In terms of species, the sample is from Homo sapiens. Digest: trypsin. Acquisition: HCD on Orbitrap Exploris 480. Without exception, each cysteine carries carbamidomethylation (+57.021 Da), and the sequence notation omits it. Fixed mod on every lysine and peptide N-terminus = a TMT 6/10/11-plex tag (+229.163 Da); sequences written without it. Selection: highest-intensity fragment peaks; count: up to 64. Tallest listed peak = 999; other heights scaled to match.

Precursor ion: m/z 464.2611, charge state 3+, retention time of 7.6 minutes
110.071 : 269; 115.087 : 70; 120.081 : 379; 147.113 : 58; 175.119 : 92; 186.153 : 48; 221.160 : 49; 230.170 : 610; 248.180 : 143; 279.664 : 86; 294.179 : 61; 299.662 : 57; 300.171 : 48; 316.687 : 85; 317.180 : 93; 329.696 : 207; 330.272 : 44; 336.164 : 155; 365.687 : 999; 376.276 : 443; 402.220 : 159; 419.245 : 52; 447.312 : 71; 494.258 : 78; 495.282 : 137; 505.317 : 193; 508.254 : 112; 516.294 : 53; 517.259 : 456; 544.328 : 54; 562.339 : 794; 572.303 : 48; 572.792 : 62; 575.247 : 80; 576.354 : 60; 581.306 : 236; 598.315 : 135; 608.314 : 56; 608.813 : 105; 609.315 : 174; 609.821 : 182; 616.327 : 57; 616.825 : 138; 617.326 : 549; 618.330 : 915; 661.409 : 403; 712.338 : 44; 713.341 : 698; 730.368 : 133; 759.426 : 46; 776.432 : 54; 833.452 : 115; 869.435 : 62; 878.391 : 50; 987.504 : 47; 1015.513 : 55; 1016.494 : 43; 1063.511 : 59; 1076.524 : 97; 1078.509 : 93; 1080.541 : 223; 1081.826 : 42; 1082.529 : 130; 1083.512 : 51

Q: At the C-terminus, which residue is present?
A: That is lysine (K).

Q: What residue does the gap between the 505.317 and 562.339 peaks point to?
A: Here the gap is 57.022, a match for glycine (G) with its residue mass of 57.021.

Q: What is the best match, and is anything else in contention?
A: GDRGDVGEK (confidence 99%)

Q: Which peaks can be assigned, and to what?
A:
230.170 intact tag
279.664 b3^2
299.662 b4-NH3^2
365.687 b5^2
376.276 y1
402.220 b2
495.282 y7^2
505.317 y2
508.254 b8^2
544.328 y3-H2O
562.339 y3
598.315 b4-NH3
661.409 y4
713.341 b5-NH3
730.368 b5
776.432 y5
833.452 y6
869.435 b7-NH3

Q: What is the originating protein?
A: Collagen alpha-1(II) chain (COL2A1, P02458), residues 765 to 773.

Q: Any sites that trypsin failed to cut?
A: 1, namely after R3.

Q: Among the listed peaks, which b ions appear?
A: b2, b3, b5 and b8.